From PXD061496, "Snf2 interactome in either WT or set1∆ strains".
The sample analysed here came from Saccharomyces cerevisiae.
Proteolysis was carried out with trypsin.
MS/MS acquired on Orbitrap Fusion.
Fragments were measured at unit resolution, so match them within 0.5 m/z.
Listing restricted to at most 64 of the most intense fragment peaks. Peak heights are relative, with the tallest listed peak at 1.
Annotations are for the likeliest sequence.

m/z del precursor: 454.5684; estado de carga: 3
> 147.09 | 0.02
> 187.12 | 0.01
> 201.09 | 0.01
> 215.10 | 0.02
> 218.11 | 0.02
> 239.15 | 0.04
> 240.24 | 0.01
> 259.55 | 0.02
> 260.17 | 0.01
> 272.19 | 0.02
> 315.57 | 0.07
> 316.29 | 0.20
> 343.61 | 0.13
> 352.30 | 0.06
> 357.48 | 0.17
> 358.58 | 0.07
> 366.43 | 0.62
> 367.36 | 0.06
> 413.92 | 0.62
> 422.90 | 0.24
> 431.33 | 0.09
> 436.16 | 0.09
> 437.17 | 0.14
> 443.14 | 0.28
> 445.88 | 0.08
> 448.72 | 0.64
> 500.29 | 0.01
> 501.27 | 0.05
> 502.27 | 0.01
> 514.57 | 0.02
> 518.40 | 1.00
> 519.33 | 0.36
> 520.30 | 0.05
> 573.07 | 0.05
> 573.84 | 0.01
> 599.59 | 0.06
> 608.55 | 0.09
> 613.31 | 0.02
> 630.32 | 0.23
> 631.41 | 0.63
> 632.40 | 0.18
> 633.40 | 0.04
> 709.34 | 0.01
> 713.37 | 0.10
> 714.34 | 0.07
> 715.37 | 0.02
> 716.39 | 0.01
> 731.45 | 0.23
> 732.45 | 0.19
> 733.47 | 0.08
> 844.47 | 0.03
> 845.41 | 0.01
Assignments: [(147.09, "y1 +K"), (218.11, "y2 +A"), (431.33, "y4 +NV"), (518.40, "y5 +S"), (631.41, "y6 +I"), (316.29, "y6++"), (630.32, "b5"), (731.45, "b6 +T"), (366.43, "b6++"), (844.47, "b7 +I"), (422.90, "b7++"), (573.07, "b10++ +SNV"), (713.37, "b6-H2O"), (413.92, "b7-H2O++"), (608.55, "b11++ or y11-H2O++"), (448.72, "precursor-H2O+++"), (519.33, "y5 M+1"), (632.40, "y6 M+1"), (845.41, "b7 M+1")]
Best candidate: KEENETISNVAK (99%)
Mods: none | Error: -0.0 ppm | Bond coverage: 6 of 11 | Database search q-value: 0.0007 | Protein: Transcription regulatory protein SNF2 (SNF2, P22082) | Precursor neutral mass: 1360.683 Da | Order not shown by the fragments: K1-E5, N9-V10